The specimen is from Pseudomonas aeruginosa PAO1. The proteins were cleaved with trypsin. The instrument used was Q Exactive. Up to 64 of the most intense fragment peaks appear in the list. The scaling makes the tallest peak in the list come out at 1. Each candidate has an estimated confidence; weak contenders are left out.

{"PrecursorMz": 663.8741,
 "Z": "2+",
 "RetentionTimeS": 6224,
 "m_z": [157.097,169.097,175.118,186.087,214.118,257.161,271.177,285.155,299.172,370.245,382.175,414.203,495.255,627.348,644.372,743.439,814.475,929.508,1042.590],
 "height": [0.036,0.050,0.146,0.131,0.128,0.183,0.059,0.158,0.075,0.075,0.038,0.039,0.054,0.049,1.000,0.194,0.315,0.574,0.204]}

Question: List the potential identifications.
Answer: VGGALDAVPASITR (very strong)

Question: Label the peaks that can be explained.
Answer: b2 157.097, internal PA 169.097, y1 175.118, internal GGA 186.087, b3 214.118, a4 257.161, b4 285.155, internal GGAL 299.172, b6-H2O 495.255, y6-NH3 627.348, y6 644.372, y7 743.439, y8 814.475, y9 929.508, y10 1042.590

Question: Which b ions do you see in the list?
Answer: b2, b3 and b4.

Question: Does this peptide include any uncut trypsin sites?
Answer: Missed sites: 0.

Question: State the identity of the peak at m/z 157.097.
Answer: Ion: b2. m/z: 157.097. Corresponds to the first 2 residues (VG), charge 1+.

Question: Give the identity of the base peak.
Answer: m/z: 644.372 | Ion: y6 | Description: the last 6 residues (PASITR), charge 1+